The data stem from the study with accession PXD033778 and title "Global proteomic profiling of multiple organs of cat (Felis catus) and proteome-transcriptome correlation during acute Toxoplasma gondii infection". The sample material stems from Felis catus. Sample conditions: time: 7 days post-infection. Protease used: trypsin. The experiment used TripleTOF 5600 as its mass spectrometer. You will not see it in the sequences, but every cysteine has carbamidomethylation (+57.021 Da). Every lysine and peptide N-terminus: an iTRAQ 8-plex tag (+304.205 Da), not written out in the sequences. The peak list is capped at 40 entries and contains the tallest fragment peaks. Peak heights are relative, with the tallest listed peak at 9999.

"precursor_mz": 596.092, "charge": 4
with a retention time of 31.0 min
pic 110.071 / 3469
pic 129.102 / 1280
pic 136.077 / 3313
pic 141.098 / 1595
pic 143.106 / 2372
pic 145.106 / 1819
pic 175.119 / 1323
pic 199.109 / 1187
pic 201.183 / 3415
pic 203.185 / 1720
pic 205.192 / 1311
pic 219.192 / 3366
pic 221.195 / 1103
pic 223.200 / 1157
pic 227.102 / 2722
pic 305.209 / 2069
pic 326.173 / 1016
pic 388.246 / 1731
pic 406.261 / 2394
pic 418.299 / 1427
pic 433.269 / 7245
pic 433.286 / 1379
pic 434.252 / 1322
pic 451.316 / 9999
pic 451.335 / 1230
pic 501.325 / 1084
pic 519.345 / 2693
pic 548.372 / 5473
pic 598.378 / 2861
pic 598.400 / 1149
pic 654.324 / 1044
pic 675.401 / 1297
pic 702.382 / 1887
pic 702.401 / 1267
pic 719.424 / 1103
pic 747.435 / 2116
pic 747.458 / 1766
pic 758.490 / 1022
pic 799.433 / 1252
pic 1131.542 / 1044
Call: QPVDTVGEPEVPAPLPK
Probability correct: 90%
PTMs: only the fixed ones | Formula: C94[13C]14H177N25[15N]2O32 | Share of listed intensity explained: 28% | From protein: SH3 domain-containing protein (HCLS1, A0ABI7YSE6) | Stretches of unproven order: P2-V6, G7-L15
Marked peaks:
pic 110.071 / 3469 (?)
pic 129.102 / 1280 (?)
pic 136.077 / 3313 (?)
pic 141.098 / 1595 (?)
pic 143.106 / 2372 (?)
pic 145.106 / 1819 (?)
pic 175.119 / 1323 (?)
pic 199.109 / 1187 (?)
pic 201.183 / 3415 (?)
pic 203.185 / 1720 (?)
pic 205.192 / 1311 (?)
pic 219.192 / 3366 (?)
pic 221.195 / 1103 (?)
pic 223.200 / 1157 (?)
pic 227.102 / 2722 (?)
pic 305.209 / 2069 (?)
pic 326.173 / 1016 (int(PEV))
pic 388.246 / 1731 (?)
pic 406.261 / 2394 (?)
pic 418.299 / 1427 (?)
pic 433.269 / 7245 (b1)
pic 433.286 / 1379 (?)
pic 434.252 / 1322 (?)
pic 451.316 / 9999 (y1)
pic 451.335 / 1230 (?)
pic 501.325 / 1084 (?)
pic 519.345 / 2693 (?)
pic 548.372 / 5473 (y2)
pic 598.378 / 2861 (?)
pic 598.400 / 1149 (?)
pic 654.324 / 1044 (?)
pic 675.401 / 1297 (?)
pic 702.382 / 1887 (?)
pic 702.401 / 1267 (?)
pic 719.424 / 1103 (y11 2+)
pic 747.435 / 2116 (?)
pic 747.458 / 1766 (?)
pic 758.490 / 1022 (?)
pic 799.433 / 1252 (?)
pic 1131.542 / 1044 (?)